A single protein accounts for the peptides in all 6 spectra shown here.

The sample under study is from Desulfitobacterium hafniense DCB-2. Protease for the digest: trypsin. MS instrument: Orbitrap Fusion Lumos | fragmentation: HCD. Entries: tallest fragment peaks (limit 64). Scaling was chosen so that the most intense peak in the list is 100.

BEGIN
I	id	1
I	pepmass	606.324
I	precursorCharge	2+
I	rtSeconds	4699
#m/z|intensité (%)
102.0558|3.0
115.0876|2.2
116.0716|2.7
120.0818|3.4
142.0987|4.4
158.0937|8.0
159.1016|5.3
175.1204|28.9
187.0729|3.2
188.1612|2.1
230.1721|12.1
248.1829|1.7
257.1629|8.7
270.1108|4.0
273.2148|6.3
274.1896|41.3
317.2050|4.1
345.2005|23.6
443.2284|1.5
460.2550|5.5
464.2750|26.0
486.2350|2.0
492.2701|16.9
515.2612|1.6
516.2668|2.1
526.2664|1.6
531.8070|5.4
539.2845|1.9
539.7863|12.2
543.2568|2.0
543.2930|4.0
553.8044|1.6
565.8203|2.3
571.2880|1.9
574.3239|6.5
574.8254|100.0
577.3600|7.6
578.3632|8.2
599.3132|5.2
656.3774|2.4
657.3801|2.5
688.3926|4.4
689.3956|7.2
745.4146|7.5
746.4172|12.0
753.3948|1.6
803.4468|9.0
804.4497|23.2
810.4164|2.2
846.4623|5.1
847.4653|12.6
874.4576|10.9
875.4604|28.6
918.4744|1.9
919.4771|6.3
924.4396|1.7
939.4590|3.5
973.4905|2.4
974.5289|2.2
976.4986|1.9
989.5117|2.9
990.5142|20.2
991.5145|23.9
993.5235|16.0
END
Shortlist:
#1 [TMT6plex]-DFLM[Oxidation]GEVR: 0.99
Annotation: 274.19 [y2], 175.12 [y1], 464.28 [a2], 345.20 [b1], 492.27 [b2], 230.17 [intact tag], 874.46 [b6-CH4SO], 803.45 [y7-CH4SO], 257.16 [y2-NH3], 158.09 [y1-NH3], 577.36 [a3], 745.41 [b5-CH4SO], 574.32 [prec-CH4SO^2], 460.26 [y4], 688.39 [b4-CH4SO], 317.21 [a1], 543.29 [y5-CH4SO], 120.08 [imm. F], 102.06 [imm. E], 656.38 [y6-CH4SO], 443.23 [y4-NH3]

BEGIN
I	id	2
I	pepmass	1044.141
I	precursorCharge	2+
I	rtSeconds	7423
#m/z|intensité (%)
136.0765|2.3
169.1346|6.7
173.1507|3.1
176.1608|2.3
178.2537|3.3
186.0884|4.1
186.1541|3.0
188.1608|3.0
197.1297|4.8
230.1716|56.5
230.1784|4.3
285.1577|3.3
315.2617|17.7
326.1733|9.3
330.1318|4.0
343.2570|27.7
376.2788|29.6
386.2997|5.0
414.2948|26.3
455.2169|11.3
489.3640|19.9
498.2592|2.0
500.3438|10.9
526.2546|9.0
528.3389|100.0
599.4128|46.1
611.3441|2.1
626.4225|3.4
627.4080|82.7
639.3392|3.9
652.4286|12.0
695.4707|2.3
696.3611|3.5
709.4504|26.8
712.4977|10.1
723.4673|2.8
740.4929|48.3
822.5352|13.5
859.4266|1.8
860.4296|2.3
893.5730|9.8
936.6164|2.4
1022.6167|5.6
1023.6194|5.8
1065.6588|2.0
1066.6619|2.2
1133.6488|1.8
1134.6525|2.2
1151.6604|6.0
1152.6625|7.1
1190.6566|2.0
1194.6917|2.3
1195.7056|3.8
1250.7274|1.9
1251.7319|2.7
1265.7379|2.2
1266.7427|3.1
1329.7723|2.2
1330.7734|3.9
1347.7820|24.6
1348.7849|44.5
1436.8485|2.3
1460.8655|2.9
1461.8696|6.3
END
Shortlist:
#1 [TMT6plex]-LANVIPVEEALGYLK[TMT6plex]: 0.99
Annotation: 528.34 [b3], 627.41 [b4], 230.17 [intact tag], 740.49 [b5], 599.41 [a4], 376.28 [y1], 343.26 [b1], 709.45 [y4], 414.29 [b2], 1347.78 [y10], 489.36 [y2], 315.26 [a1], 822.54 [y5], 652.43 [y3], 455.22 [int PVEE], 500.34 [a3], 712.50 [a5], 893.57 [y6], 326.17 [int PVE], 526.25 [int PVEEA], 1152.66 [y8 isotope], 169.13 [int PV-CO], 1151.66 [y8], 1023.62 [y7 isotope], 1022.62 [y7], 386.30 [a2], 197.13 [int PV], 186.09 [int AN], 330.13 [int EEA], 639.34 [int PVEEAL], 285.16 [int ANV], 1266.74 [b10 isotope], 1460.87 [y11], 723.47 [b5-NH3], 1251.73 [y9 isotope], 936.62 [b7], 136.08 [imm. Y], 1265.74 [b10], 1066.66 [b8 isotope], 1329.77 [y10-H2O], 1134.65 [y8-H2O isotope], 1065.66 [b8], 1250.73 [y9], 1133.65 [y8-H2O]

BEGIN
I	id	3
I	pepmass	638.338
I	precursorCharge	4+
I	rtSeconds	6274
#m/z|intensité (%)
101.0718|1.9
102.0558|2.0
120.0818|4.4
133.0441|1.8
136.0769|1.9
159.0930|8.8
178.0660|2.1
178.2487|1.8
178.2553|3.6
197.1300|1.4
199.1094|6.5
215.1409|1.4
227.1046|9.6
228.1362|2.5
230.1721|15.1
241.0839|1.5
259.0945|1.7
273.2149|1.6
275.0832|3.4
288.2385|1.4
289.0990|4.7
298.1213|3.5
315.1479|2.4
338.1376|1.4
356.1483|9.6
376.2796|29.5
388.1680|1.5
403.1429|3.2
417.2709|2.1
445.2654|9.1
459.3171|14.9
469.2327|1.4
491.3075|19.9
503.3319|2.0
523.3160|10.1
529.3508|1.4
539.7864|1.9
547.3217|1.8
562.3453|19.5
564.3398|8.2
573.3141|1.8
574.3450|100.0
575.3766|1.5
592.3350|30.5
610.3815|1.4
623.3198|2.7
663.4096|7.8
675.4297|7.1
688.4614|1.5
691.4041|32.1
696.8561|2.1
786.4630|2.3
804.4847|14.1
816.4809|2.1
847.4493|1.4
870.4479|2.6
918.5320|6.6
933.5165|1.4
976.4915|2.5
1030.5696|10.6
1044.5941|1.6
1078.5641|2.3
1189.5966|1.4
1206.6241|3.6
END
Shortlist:
#1 [TMT6plex]-GGTFVLNC[Carbamidomethyl]QWQPEELADK[TMT6plex]: 0.99
Annotation: 691.40 [b5], 592.34 [b4], 376.28 [y1], 491.31 [y2], 562.35 [y3], 230.17 [intact tag], 804.48 [b6], 1030.57 [y7], 356.15 [int PEE], 227.10 [int PE], 445.27 [b3], 159.09 [imm. W], 564.34 [a4], 663.41 [a5], 675.43 [y4], 918.53 [b7], 199.11 [int PE-CO], 289.10 [int C[Carbamidomethyl]Q], 120.08 [imm. F], 1206.62 [b9], 275.08 [int NC[Carbamidomethyl]], 403.14 [int NC[Carbamidomethyl]Q], 228.14 [int LN], 315.15 [int QW], 1078.56 [b8], 417.27 [a3], 102.06 [imm. E], 101.07 [imm. Q], 133.04 [imm. C(cam)], 259.09 [int EE], 241.08 [int EE-H2O], 388.17 [int LNC[Carbamidomethyl]], 1189.60 [b9-NH3], 933.52 [y6], 338.14 [int PEE-H2O], 469.23 [int PEEL]
Likely interfering peptide: [TMT6plex]-DVEPEALQIIAQK[TMT6plex], charge 3, m/z 638.05; its peaks: 573.31 [b3], 575.38 [y3], 688.46 [y4], 870.45 [b6]

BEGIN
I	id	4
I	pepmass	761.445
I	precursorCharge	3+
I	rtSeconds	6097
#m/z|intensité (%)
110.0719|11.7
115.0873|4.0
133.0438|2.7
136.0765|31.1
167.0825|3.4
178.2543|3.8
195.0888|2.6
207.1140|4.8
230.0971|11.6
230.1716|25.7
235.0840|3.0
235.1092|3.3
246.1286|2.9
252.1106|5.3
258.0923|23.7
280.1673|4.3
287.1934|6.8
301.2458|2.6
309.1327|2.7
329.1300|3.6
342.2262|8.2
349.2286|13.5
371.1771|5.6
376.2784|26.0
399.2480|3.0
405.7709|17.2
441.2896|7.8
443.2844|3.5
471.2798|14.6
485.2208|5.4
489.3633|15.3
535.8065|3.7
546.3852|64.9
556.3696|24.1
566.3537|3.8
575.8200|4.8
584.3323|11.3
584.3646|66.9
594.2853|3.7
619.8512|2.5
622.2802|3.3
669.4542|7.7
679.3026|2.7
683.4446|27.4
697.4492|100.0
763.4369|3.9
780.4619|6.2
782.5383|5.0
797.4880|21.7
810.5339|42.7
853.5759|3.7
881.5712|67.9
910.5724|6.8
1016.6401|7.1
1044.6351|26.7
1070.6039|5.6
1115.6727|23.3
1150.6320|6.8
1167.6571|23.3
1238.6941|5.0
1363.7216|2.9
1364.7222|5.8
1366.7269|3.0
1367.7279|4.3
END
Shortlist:
#1 [TMT6plex]-GPSIIIAYAPC[Carbamidomethyl]INHGLK[TMT6plex]: 0.99
Annotation: 697.45 [b5], 881.57 [b7], 584.36 [b4], 546.39 [y3], 810.53 [b6], 136.08 [imm. Y], 683.44 [y4], 1044.64 [b8], 376.28 [y1], 230.17 [intact tag], 556.37 [a4], 258.09 [int PC[Carbamidomethyl]], 1115.67 [b9], 1167.66 [y8], 797.49 [y5], 489.36 [y2], 471.28 [b3], 110.07 [imm. H], 230.10 [int PC[Carbamidomethyl]-CO], 584.33 [y8^2], 342.23 [y4^2], 669.45 [a5], 1016.64 [a8], 287.19 [b1], 910.57 [y6], 1150.63 [y8-NH3], 780.46 [y5-NH3], 371.18 [int PC[Carbamidomethyl]I], 1070.60 [y7], 485.22 [int PC[Carbamidomethyl]IN], 252.11 [int NH], 1238.69 [y9], 782.54 [a6], 207.11 [int AY-CO], 575.82 [y8-NH3^2], 566.35 [b4-H2O], 853.58 [a7], 535.81 [y7^2], 329.13 [int APC[Carbamidomethyl]], 443.28 [a3], 235.11 [int AY], 622.28 [int PC[Carbamidomethyl]INH], 399.25 [y5^2], 679.30 [int PC[Carbamidomethyl]INHG], 133.04 [imm. C(cam)], 309.13 [int NHG], 195.09 [int HG], 619.85 [y9^2]

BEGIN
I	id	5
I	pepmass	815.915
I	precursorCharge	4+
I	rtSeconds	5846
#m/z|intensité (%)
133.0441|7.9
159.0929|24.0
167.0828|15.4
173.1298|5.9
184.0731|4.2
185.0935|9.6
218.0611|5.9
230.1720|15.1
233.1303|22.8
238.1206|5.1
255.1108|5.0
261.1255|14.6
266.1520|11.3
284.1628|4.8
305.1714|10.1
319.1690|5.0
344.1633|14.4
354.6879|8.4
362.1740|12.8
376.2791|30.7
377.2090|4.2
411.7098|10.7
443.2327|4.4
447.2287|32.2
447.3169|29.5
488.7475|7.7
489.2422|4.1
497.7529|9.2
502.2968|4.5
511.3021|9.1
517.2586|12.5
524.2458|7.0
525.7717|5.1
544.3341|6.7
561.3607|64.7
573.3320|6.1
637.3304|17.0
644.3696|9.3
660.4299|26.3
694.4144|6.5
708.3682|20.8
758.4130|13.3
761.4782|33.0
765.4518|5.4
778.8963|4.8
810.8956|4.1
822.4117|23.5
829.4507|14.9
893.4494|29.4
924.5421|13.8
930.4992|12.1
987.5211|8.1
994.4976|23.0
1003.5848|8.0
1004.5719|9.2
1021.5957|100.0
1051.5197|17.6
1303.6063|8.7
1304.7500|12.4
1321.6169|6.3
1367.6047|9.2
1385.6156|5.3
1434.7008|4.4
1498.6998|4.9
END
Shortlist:
#1 [TMT6plex]-M[Oxidation]M[Oxidation]IANATGC[Carbamidomethyl]SSIWGGSAPSVPYTVNAK[TMT6plex]: 0.99
Annotation: 1021.60 [y7], 561.36 [y3], 761.48 [y5], 447.23 [int SVPY], 376.28 [y1], 447.32 [y2], 893.45 [b6], 660.43 [y4], 159.09 [imm. W], 822.41 [b5], 994.50 [b7], 233.13 [int PY-CO], 708.37 [b4], 1051.52 [b8], 637.33 [b3], 167.08 [int PS-H2O], 230.17 [intact tag], 829.45 [b6-CH4SO], 261.13 [int PY], 344.16 [int PYT-H2O], 924.54 [y6], 758.41 [b5-CH4SO], 362.17 [int PYT], 1304.75 [y10], 930.50 [b7-CH4SO], 266.15 [int PSV-H2O], 185.09 [int PS], 644.37 [y10-NH3^2], 1367.60 [b11-H2O], 1004.57 [y7-NH3], 511.30 [y7^2], 987.52 [b8-CH4SO], 1003.58 [y7-H2O], 133.04 [imm. C(cam)], 524.25 [b2], 544.33 [y3-NH3], 1321.62 [b11-CH4SO], 573.33 [b3-CH4SO], 218.06 [int GC[Carbamidomethyl]], 1385.62 [b11], 1498.70 [b12], 284.16 [int PSV], 502.30 [y7-H2O^2], 1434.70 [b12-CH4SO], 377.21 [b1]

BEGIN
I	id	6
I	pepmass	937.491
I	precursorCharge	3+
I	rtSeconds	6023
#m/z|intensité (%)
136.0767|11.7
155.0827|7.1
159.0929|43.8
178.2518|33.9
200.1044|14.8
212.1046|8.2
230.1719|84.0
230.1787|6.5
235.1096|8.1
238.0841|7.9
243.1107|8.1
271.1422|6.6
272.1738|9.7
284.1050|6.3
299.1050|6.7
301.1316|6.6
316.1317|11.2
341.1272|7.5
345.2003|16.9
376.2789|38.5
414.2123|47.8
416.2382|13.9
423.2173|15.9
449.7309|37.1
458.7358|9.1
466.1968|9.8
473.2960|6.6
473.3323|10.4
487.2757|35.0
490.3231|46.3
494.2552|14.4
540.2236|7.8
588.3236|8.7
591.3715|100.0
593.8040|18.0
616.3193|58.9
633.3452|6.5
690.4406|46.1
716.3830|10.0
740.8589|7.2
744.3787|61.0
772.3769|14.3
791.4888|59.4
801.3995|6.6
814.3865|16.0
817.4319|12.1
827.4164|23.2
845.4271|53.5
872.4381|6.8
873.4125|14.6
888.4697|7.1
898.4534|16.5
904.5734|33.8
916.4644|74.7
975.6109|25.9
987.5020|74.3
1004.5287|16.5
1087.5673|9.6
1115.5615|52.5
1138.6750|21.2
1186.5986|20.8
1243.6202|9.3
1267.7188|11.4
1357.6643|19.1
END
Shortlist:
#1 [TMT6plex]-DAAEQTAAQAGNWEYALTVTNK[TMT6plex]: 0.99
Annotation: 591.37 [y3], 230.17 [intact tag], 916.46 [b7], 987.50 [b8], 744.38 [b5], 791.49 [y5], 616.32 [b4], 845.43 [b6], 1115.56 [b9], 490.32 [y2], 690.44 [y4], 159.09 [imm. W], 376.28 [y1], 487.28 [b3], 904.57 [y6], 975.61 [y7], 827.42 [b6-H2O], 1138.68 [y8], 1186.60 [b10], 1357.66 [b12], 345.20 [b1], 898.45 [b7-H2O], 200.10 [int AQ], 416.24 [b2], 817.43 [a6], 136.08 [imm. Y], 1267.72 [y9], 316.13 [int WE], 716.38 [a5], 1087.57 [a9], 1243.62 [b11], 588.32 [a4], 235.11 [int YA], 243.11 [int AGN], 888.47 [a7], 473.30 [y2-NH3], 271.14 [int AAQ], 301.13 [int NW]

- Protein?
  Pyruvate:ferredoxin oxidoreductase (Dhaf_0054, B8FY18).

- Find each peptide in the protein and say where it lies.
  GGTFVLNCQWQPEELADK (505-522), LANVIPVEEALGYLK (567-581), DAAEQTAAQAGNWEYALTVTNK (768-789), MMIANATGCSSIWGGSAPSVPYTVNAK (834-860), GPSIIIAYAPCINHGLK (1065-1081), DFLMGEVR (1130-1137).

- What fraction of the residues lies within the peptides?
  Coverage 9% (107/1176 residues).